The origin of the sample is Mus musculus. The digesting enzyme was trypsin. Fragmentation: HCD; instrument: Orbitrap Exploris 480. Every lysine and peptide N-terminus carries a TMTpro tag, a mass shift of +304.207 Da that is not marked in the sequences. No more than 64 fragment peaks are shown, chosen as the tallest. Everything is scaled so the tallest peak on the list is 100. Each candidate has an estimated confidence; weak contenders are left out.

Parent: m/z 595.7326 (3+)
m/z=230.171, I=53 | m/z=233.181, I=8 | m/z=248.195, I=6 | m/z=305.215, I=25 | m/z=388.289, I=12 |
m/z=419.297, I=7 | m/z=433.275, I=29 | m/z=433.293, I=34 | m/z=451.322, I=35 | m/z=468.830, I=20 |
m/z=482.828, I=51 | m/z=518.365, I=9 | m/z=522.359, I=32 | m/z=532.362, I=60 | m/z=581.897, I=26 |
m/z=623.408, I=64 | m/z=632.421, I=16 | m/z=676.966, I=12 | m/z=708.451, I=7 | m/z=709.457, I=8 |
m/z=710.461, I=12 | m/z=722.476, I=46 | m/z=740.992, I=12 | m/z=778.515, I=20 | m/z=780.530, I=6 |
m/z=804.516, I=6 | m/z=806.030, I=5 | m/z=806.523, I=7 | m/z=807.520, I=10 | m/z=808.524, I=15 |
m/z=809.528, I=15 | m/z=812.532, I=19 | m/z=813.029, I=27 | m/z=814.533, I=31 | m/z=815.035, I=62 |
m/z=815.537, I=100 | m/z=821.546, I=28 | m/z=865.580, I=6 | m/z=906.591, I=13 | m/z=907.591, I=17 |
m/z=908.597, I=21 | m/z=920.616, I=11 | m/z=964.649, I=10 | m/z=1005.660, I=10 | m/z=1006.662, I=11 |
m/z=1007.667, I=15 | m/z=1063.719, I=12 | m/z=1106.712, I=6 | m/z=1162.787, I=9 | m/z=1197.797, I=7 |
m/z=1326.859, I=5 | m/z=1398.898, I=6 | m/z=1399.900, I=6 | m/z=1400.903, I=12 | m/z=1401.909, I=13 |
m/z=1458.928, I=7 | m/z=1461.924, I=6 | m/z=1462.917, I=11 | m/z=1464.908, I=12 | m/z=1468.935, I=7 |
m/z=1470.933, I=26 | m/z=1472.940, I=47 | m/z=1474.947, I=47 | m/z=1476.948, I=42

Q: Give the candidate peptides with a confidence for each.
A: QKVVVTAK (prob. 0.99)

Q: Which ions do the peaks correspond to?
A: y(1) (451.322), y(2) (522.359), y(3) (623.408), y(4) (722.476), y(5) (821.546), y(6) (920.616), y(7)^2 (676.966), b(1) (433.275), b(2) (865.580), b(2)^2 (433.293), b(3) (964.649), b(3)^2 (482.828), b(4) (1063.719), b(4)^2 (532.362), b(5) (1162.787), b(5)^2 (581.897), b(6)^2 (632.421), y(5)-NH3 (804.516), tag ion (305.215)

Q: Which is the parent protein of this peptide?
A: Citramalyl-CoA lyase, mitochondrial (Clybl, Q8R4N0), residues 225 to 232; number of other genes with the same peptide: 1.